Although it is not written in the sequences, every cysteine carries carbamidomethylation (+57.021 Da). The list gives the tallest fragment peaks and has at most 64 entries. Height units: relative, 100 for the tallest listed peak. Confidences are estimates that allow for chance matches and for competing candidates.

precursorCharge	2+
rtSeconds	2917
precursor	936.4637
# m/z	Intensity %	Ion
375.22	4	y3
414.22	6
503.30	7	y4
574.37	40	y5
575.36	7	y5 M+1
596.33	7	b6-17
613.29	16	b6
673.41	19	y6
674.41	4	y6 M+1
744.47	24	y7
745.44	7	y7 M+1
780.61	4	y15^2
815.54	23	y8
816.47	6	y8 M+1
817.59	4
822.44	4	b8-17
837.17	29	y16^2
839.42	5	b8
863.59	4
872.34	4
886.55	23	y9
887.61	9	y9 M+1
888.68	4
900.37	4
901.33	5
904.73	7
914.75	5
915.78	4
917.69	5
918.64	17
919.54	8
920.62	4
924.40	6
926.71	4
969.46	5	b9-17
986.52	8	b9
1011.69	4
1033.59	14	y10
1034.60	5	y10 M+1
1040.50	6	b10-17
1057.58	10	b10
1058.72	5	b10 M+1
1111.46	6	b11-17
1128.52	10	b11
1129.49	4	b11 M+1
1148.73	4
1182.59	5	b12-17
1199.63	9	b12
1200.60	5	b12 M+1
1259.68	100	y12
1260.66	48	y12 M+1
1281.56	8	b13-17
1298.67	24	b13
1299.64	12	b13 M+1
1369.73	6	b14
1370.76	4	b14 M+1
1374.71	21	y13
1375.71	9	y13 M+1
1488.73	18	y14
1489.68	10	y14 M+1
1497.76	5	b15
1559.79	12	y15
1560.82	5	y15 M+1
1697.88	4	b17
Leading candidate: AQLANDPEFAAAVAQAER
Match confidence: 99%
Modified residues: none
Molecular formula: C80H126N24O28
Theoretical neutral mass: 1870.9173 Da
Precursor mass error: -2.4 ppm
Intensity explained: 86%
Bonds covered: 14 of 17
Protein match: Sec20 C-terminal domain-containing protein (CHLRE_02g090650v5, A0A2K3E180)
Position in protein: 1147-1164
Stretches of unproven order: A1-Q2, P7-E8, A16-E17

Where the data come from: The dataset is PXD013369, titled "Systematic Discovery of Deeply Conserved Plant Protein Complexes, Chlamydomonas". Sampled organism(s): Chlamydomonas reinhardtii. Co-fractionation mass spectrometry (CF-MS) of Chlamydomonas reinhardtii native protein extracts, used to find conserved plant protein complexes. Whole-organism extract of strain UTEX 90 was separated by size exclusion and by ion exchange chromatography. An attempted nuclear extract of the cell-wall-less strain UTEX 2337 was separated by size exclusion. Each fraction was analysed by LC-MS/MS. Sample conditions: run type: fraction series; material: whole cells; fraction: 50. Cleavage enzyme: trypsin. Fragmentation | CID. The fragment scans are low resolution (about ±0.5 m/z).